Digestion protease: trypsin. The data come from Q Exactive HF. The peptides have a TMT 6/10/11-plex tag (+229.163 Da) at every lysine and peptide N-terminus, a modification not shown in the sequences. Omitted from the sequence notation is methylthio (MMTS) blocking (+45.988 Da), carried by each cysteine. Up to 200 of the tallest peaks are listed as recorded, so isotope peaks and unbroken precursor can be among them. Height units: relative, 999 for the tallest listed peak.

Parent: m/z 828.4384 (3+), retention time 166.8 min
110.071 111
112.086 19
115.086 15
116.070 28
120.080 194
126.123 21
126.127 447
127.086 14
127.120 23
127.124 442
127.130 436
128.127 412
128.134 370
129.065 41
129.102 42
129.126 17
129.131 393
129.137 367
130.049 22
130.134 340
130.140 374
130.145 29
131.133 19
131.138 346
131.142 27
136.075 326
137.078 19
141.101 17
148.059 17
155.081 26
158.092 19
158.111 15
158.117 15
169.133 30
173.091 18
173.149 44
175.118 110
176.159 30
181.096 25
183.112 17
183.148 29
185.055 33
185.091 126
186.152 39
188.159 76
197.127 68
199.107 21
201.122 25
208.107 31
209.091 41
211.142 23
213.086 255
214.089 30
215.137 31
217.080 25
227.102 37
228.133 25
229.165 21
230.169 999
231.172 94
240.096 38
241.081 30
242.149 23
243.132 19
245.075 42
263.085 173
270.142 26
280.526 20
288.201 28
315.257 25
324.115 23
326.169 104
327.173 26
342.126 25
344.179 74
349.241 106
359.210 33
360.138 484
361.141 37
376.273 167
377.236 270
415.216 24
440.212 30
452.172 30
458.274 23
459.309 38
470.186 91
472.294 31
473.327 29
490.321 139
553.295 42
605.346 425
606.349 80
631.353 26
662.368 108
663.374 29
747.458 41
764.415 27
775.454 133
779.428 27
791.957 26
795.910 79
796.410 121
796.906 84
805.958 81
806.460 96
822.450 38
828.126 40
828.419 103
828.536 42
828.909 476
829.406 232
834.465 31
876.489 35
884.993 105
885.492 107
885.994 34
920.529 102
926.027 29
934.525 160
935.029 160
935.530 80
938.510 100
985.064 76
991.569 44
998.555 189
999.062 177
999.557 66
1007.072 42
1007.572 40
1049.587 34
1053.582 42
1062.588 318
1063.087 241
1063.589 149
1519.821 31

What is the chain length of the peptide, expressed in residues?
It contains 18 residues.

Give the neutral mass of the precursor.
It is 2482.293 Da, since (m/z − 1.00728) × 3 gives that value.

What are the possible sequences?
FLDGIYVSEKGTVQQPDE
Estimated confidence: very strong, 99%

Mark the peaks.
y1 = 148.059, y2 = 263.085, y3 = 360.138, b1 = 377.236, b2 = 490.321, b3 = 605.346, b4 = 662.368, b5 = 775.454, b6 = 938.510, b10++ = 805.958, b11++ = 834.465, b12++ = 884.993, b13++ = 934.525, b14++ = 998.555, b15++ = 1062.588, y1-H2O = 130.049, y2-H2O = 245.075, y3-H2O = 342.126, y4-H2O = 470.186, b15-H2O++ = 1053.582, a1 = 349.241, a5 = 747.458, internal-TV-H2O = 183.112, internal-PD-CO = 185.091, internal-TV = 201.122, internal-PD = 213.086, internal-SE = 217.080, internal-VQ = 228.133, internal-SEKG = 631.353, immonium F = 120.080, immonium Y = 136.075, cleaved tag = 230.169, tag reporter = 126.123, tag reporter = 126.127, tag reporter = 127.120, tag reporter = 127.124, tag reporter = 127.130, tag reporter = 128.127, tag reporter = 128.134, tag reporter = 129.126, tag reporter = 129.131, tag reporter = 129.137, tag reporter = 130.134, tag reporter = 130.140, tag reporter = 130.145, tag reporter = 131.133, tag reporter = 131.138, tag reporter = 131.142, immonium Y 13C = 137.078, internal-PD 13C = 214.089, cleaved tag 13C = 231.172, y3 13C = 361.141, b3 13C = 606.349, b4 13C = 663.374, b10++ 13C = 806.460, b12++ 13C = 885.492, b12++ 13C2 = 885.994, b13++ 13C = 935.029, b13++ 13C2 = 935.530, b14++ 13C = 999.062, b14++ 13C2 = 999.557, b15++ 13C = 1063.087, b15++ 13C2 = 1063.589

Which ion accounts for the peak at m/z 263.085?
The peak at m/z 263.085 is assigned to y2, which represents the last 2 residues (DE), charge 1+.

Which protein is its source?
Large ribosomal subunit protein uL6 (Rpl9, P17077, Rattus norvegicus), residues 175 to 192; the same sequence is also encoded elsewhere (other genes: 2).

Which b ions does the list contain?
b1, b2, b3, b4, b5, b6, b10, b11, b12, b13, b14 and b15.